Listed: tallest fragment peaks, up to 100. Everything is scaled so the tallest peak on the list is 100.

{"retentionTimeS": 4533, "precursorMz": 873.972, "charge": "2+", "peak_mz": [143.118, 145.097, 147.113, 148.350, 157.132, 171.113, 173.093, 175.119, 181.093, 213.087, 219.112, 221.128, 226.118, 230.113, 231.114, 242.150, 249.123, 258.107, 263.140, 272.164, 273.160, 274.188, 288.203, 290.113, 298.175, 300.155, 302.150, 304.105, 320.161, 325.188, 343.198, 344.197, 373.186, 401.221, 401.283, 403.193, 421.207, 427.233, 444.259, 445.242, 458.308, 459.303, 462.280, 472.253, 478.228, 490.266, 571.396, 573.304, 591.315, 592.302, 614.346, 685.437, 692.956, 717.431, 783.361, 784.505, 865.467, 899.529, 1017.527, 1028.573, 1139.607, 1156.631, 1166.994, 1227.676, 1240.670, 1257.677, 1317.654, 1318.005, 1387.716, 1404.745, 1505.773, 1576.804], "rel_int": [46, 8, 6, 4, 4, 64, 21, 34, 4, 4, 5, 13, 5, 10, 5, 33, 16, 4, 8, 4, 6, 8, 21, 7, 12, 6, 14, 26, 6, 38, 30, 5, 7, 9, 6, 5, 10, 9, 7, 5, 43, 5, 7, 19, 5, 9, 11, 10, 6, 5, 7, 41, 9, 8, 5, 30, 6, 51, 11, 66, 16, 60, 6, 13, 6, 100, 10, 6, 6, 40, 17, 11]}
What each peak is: y(11) at 1257.677 | y(9) at 1028.573 | b(2) at 171.113 | y(10) at 1156.631 | y(8) at 899.529 | a(2) at 143.118 | y(4) at 458.308 | y(6) at 685.437 | y(12) at 1404.745 | b(4)-H2O at 325.188 | y(1) at 175.119 | b(3) at 242.150 | y(7) at 784.505 | b(4) at 343.198 | internal-AT at 173.093 | y(2) at 288.203 | b(5)-H2O at 472.253 | internal-TF at 249.123 | y(10)-NH3 at 1139.607 | internal-ATF-H2O at 302.150 | internal-TF-CO at 221.128 | y(5) at 571.396 | internal-ATFT at 421.207 | b(6)-H2O at 573.304 | internal-TQ at 230.113 | b(5) at 490.266 | internal-AT-CO at 145.097 | y(12)-NH3 at 1387.716 | y(3) at 401.283 | parent-NH3++ at 865.467 | internal-ATF at 320.161 | b(6) at 591.315 | internal-TF-H2O at 231.114 | internal-TFTQ at 478.228 | internal-QE at 258.107
Call: AVATFTQEDVNLGLIR
Estimated probability: 99%
Other possibilities: none
Modifications: none
Intensity explained: 76%
Backbone bonds with an ion: 14 of 15
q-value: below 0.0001
From protein: Fraser extracellular matrix complex subunit 1 (FRAS1, F1N740)
Residues: 2499-2514
Observed mass: 1745.929 Da
Residues the ladder does not order: A1-V2

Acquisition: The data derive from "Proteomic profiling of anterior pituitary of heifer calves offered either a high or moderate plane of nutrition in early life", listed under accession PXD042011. The sample comes from Bos taurus. The sample: material: anterior pituitary; time: 21 weeks of age. Proteolytic enzyme: trypsin. Acquisition details: instrument Q Exactive HF, fragmentation HCD.